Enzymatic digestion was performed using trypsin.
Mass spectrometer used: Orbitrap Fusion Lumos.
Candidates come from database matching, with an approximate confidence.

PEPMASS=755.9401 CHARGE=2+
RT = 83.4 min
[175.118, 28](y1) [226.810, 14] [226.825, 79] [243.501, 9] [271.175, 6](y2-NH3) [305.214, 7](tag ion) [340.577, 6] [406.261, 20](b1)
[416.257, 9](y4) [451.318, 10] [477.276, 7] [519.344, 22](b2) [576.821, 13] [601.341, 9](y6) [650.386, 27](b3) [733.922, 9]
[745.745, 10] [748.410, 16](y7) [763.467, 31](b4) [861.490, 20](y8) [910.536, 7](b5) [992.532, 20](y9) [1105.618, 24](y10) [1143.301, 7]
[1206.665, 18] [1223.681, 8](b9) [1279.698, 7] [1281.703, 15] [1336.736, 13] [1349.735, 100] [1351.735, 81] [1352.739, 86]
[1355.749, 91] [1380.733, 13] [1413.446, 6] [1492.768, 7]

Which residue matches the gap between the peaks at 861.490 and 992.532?
For a gap of 131.042, the match is methionine (M), with residue mass 131.040.

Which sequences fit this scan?
(tmtpro)-TLMIFGQGALR
Assignment confidence: 0.99

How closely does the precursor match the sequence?
Using the theoretical m/z of 755.9404, one obtains an error of -0.4 ppm.

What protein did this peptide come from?
Acyl-coenzyme A dehydrogenase (Bd2174, Q6ML47), residues 514 to 524.

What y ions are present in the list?
y1, y4, y6, y7, y8, y9 and y10.